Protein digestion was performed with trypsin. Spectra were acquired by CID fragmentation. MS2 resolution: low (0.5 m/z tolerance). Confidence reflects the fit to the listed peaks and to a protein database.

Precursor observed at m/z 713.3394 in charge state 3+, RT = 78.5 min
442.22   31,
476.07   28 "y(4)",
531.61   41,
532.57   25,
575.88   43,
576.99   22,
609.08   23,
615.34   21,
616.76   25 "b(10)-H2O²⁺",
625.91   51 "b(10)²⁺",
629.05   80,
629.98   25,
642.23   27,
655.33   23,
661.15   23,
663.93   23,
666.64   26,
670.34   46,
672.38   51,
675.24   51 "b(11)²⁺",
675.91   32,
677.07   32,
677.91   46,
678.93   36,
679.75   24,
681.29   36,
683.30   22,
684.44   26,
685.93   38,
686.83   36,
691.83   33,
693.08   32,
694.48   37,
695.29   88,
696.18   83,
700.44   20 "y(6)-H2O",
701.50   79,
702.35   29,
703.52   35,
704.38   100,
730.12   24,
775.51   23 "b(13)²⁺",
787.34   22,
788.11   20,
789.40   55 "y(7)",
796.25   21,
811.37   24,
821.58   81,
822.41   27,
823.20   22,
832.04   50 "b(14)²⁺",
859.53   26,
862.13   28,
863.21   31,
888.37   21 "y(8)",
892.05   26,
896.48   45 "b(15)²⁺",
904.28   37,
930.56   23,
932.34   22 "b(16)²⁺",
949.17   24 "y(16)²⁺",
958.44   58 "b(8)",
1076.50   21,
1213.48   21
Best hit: QLEETEIDEYVAEIEAEK
Est. probability: 90%
Theoretical neutral mass: 2136.9950 Da | Precursor error: +0.6 ppm | Bonds covered: 8 of 17 | Neutral mass: 2136.996 Da